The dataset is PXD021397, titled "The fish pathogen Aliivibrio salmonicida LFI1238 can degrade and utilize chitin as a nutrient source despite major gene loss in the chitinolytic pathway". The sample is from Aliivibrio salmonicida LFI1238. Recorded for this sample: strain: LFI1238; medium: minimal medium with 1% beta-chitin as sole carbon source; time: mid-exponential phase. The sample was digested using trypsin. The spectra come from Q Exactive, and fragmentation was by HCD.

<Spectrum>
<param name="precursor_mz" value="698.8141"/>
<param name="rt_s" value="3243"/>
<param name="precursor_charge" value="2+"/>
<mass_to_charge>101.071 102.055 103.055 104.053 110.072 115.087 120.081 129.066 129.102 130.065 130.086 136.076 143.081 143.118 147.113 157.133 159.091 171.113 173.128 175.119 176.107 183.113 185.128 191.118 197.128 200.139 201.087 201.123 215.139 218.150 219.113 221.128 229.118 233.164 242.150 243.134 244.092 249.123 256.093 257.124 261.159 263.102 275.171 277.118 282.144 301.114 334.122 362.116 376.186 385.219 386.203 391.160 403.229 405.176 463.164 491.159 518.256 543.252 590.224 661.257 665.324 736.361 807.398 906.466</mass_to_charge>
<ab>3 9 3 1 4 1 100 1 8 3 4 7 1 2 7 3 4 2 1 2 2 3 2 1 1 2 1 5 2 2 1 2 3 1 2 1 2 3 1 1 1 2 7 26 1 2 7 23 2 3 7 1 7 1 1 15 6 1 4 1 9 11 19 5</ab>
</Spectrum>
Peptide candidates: {"C[+39.9949]AFEVAAFDQGAK": 0.70}
Observed mass: 1395.614 Da
Explained peaks: y1 147.113 | y2 218.150 | y3 275.171 | y4 403.229 | y5 518.256 | y6 665.324 | y7 736.361 | y8 807.398 | y9 906.466 | b3 362.116 | b4 491.159 | b5 590.224 | y1-H2O 129.102 | y1-NH3 130.086 | y2-H2O 200.139 | y2-NH3 201.123 | y4-H2O 385.219 | y4-NH3 386.203 | a3 334.122 | a4 463.164 | int. AA-CO 115.087 | int. GA 129.066 | int. AA 143.081 | int. VA-CO 143.118 | int. VA 171.113 | int. AF-CO 191.118 | int. AF 219.113 | int. EV 229.118 | int. VAA 242.150 | int. DQ 244.092 | int. FE-CO 249.123 | int. QGA 257.124 | int. FD 263.102 | int. FE 277.118 | int. DQG 301.114 | int. FEV 376.186 | int. FDQ 391.160 | int. AAFD 405.176 | imm Q 101.071 | imm E 102.055 | imm F 120.081